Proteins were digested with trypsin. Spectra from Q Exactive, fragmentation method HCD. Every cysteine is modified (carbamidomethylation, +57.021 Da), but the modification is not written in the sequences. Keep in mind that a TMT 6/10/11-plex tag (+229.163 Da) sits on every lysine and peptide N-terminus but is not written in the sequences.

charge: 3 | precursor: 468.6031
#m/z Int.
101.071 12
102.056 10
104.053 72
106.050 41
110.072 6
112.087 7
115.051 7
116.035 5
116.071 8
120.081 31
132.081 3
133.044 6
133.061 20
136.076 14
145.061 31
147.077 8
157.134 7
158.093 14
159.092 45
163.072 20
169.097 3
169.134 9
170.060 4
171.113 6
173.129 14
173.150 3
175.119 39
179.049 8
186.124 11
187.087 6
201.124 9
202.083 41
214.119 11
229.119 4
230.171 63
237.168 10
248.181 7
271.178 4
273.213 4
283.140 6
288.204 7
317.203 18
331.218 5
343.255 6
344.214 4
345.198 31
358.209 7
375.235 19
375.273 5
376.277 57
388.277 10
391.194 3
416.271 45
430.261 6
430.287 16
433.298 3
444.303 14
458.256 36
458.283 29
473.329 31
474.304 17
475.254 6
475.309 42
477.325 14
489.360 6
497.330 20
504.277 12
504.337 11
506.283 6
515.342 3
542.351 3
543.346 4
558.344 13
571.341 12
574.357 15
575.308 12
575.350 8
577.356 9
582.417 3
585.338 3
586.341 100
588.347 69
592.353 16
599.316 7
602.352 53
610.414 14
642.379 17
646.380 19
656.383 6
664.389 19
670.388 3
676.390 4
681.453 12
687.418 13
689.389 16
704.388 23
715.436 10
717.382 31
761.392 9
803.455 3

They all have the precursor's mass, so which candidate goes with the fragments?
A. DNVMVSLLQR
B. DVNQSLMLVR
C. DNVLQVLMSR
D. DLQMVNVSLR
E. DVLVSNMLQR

D, peptide DLQMVNVSLR. Tally of matched b and y ions: 3 for A, 2 for B, 3 for C, 11 for D and 2 for E.

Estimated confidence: firm
Assignments:
y1: 175.119
y2: 288.204
y3: 375.235
y4: 474.304
y5: 588.347
y6: 687.418
y6++: 344.214
b1: 345.198
b2: 458.283
b3: 586.341
b4: 717.382
y1-NH3: 158.093
y2-NH3: 271.178
y3-NH3: 358.209
y6-NH3: 670.388
a1: 317.203
a2: 430.287
a3: 558.344
a4: 689.389
imm Q: 101.071
imm M: 104.053
imm R-NH3: 112.087
tag ion: 230.171